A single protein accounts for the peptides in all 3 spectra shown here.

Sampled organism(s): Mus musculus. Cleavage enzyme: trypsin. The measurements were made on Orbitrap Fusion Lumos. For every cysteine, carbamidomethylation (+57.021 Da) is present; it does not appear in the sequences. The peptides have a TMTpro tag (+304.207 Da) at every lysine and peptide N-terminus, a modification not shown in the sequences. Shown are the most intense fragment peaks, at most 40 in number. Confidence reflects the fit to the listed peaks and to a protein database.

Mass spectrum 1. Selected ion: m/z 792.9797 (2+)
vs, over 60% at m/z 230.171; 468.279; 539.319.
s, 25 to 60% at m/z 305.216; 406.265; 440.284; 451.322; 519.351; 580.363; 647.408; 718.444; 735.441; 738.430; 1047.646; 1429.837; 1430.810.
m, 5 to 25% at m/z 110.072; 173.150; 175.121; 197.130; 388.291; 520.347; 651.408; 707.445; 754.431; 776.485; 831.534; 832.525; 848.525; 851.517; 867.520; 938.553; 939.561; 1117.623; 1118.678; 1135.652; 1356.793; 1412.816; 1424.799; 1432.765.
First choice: TLQALSSEK
Certainty: 99%
Close rivals: none in contention
Explained peaks: {"305.216": "cleaved tag", "406.265": "b_1", "451.322": "y_1", "519.351": "b_2", "580.363": "y_2", "647.408": "b_3", "718.444": "b_4", "754.431": "y_4", "831.534": "b_5", "867.520": "y_5", "938.553": "y_6", "1117.623": "b_8-NH3"}

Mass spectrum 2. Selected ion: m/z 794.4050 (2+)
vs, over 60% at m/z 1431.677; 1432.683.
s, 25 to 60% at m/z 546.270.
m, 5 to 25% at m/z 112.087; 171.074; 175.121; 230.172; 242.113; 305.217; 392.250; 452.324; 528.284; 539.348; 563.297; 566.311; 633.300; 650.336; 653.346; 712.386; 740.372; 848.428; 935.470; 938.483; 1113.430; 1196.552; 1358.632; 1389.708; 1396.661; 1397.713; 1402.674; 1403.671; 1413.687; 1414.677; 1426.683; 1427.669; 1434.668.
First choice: SSSSSPTSPGSFR
Certainty: 99%
Close rivals: none in contention
Explained peaks: {"112.087": "imm R-NH3", "175.121": "y_1", "242.113": "internal SPG", "305.217": "cleaved tag", "392.250": "b_1", "546.270": "y_5-NH3", "563.297": "y_5", "566.311": "b_3", "633.300": "y_6-NH3", "650.336": "y_6", "653.346": "b_4", "712.386": "a_5", "740.372": "b_5", "848.428": "y_8", "935.470": "y_9", "938.483": "b_7", "1196.552": "y_12", "1413.687": "b_12"}

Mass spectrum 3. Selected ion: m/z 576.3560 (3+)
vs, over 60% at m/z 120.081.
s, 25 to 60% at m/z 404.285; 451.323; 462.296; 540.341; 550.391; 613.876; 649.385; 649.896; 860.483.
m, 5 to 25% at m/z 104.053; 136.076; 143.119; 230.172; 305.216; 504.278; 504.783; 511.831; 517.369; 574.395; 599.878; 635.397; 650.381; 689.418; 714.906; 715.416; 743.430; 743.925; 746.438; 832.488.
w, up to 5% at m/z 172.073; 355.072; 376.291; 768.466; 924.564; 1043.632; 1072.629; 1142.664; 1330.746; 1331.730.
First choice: VIGDGNFAVVK
Certainty: 90%
Close rivals: none in contention
Explained peaks: {"120.081": "imm F", "172.073": "internal GN", "305.216": "cleaved tag", "376.291": "a_1", "404.285": "b_1", "451.323": "y_1", "517.369": "b_2", "550.391": "y_2", "574.395": "b_3", "689.418": "b_4", "746.438": "b_5", "832.488": "a_6", "860.483": "b_6"}

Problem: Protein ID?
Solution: Serine/threonine-protein kinase DCLK2 (Dclk2, Q6PGN3).

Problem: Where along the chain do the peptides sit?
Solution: TLQALSSEK (61-69), SSSSSPTSPGSFR (336-348), VIGDGNFAVVK (398-408).

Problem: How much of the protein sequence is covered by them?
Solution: 33 of 756 residues, which is 4%.